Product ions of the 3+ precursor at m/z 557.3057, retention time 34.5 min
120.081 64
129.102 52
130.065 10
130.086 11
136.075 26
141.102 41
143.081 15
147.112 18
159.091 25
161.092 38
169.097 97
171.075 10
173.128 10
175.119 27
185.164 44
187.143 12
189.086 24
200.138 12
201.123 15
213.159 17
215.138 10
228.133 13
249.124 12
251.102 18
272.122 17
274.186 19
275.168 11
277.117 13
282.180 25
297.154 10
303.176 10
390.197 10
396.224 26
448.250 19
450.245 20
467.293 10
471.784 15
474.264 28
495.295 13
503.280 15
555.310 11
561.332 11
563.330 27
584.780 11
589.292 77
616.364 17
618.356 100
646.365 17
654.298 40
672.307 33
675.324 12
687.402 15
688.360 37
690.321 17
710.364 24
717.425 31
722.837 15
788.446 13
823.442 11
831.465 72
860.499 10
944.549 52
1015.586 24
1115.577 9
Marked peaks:
y1-18	129.10
a2	185.16
y1	147.11
b2	213.16
y5	616.36
y6	687.40
y4	503.28
y7	788.45
b6	555.31
y1-17	130.09
y2	275.17
y3	390.20
y10	1115.58
Ranking:
1. VIEGGVPETTALLDQK 90%
PTMs: none
Elemental formula: C73H124N18O26
Theoretical neutral mass: 1668.8934 Da
Error: +1.1 ppm
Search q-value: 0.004
Order not shown by the fragments: V1-I2, E3-V6, P7-T9

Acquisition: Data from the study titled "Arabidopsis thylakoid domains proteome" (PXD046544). Organism: Arabidopsis thaliana. Recorded for this sample: strain: Col-0; genotype: wild type; material: thylakoid stroma lamellae fraction. Cleavage enzyme: trypsin. Instrument: Q Exactive (fragmentation by HCD).